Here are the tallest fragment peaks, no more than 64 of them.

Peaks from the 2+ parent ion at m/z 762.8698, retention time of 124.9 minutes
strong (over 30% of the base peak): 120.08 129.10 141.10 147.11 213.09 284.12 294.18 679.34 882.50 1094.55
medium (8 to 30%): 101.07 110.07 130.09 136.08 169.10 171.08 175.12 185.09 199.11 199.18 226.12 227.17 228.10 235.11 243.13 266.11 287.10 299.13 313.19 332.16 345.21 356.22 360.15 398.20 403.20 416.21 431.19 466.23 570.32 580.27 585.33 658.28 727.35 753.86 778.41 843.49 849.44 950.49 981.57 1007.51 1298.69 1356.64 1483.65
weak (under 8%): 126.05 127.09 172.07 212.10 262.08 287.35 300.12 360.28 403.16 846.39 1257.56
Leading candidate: APDFSGTAVVNGDFK
Assignment confidence: 99%
Chemical formula: C68H101N17O23; Calculated mass: 1523.7256 Da; Bond coverage: 13 of 14; Observed mass: 1523.725 Da; Stretches of unproven order: G12-D13
Peak annotations: 120.08 [immonium F]; 129.10 [y1-H2O]; 130.09 [y1-NH3]; 141.10 [a2]; 147.11 [y1]; 169.10 [b2]; 172.07 [internal NG]; 185.09 [internal PD-CO]; 213.09 [internal PD]; 235.11 [internal FS]; 266.11 [b3-H2O]; 284.12 [b3]; 287.10 [internal NGD]; 294.18 [y2]; 313.19 [internal VVN]; 360.15 [internal PDF]; 403.20 [a4]; 431.19 [b4]; 466.23 [y4]; 580.27 [y5]; 658.28 [b7-H2O]; 679.34 [y6]; 727.35 [y14 2+]; 753.86 [precursor-H2O 2+]; 778.41 [y7]; 846.39 [b9]; 849.44 [y8]; 950.49 [y9]; 1007.51 [y10]; 1094.55 [y11]; 1356.64 [y13]

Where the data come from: Sample from Brugia malayi. Experimental condition: material: whole worms; time: adult male; treatment: PNGase F deglycosylation in 18O water; extract: total tryptic peptides (no enrichment). The protease here was trypsin. The measurements were made on Q Exactive.